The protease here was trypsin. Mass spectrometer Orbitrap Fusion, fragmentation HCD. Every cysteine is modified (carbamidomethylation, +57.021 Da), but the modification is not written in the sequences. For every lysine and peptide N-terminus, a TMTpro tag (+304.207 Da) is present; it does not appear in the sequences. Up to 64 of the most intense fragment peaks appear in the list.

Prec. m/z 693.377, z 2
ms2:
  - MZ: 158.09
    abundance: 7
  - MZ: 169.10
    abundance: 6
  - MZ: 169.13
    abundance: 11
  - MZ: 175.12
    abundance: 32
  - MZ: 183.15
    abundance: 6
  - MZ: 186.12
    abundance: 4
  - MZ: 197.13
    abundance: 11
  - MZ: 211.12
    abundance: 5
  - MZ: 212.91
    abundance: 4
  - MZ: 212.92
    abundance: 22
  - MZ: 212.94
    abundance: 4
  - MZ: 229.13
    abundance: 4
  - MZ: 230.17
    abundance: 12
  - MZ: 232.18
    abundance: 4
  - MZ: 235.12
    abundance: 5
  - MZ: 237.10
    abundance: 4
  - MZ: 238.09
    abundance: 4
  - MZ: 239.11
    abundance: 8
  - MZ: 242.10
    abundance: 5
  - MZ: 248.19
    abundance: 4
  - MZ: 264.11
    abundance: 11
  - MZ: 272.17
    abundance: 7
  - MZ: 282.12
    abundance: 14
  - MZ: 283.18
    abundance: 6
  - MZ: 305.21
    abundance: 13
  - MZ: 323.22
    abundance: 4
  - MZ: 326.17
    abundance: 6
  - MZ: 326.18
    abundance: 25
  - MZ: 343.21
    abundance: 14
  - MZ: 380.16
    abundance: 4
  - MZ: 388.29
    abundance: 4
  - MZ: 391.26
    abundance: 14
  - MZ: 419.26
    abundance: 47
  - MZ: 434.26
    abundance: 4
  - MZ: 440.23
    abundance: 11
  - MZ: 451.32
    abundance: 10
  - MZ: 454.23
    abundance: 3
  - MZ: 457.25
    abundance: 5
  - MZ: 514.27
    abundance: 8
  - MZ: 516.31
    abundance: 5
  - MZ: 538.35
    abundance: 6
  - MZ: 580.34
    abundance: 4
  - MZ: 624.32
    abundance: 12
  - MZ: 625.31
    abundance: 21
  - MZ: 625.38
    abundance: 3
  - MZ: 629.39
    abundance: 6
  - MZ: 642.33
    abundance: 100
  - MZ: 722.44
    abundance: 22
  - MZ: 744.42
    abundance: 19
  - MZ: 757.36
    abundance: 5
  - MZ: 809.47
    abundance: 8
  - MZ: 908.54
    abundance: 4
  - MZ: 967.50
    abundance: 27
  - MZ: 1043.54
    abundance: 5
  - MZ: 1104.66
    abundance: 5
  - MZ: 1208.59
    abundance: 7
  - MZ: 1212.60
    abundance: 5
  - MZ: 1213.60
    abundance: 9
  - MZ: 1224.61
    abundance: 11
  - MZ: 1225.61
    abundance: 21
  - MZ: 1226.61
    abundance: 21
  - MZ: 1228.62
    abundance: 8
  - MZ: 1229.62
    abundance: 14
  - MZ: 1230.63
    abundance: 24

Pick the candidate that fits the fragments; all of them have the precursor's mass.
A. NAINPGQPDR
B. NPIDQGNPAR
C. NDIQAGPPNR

Answer: B
Matched b and y fragment ions: 3 for A, 12 for B and 3 for C.

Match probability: 99%
Peak identities: y1 (175.12) | y3 (343.21) | y4 (457.25) | y5 (514.27) | y6 (642.33) | y7 (757.36) | y9 (967.50) | b1 (419.26) | b2 (516.31) | b3 (629.39) | b4 (744.42) | b7 (1043.54) | y1-17 (158.09) | y2-17 (229.13) | y3-17 (326.18) | y4-17 (440.23) | y6-17 (625.31) | a1 (391.26) | PA internal (169.10) | PID internal (326.17) | PIDQ internal (454.23) | tag ion (305.21)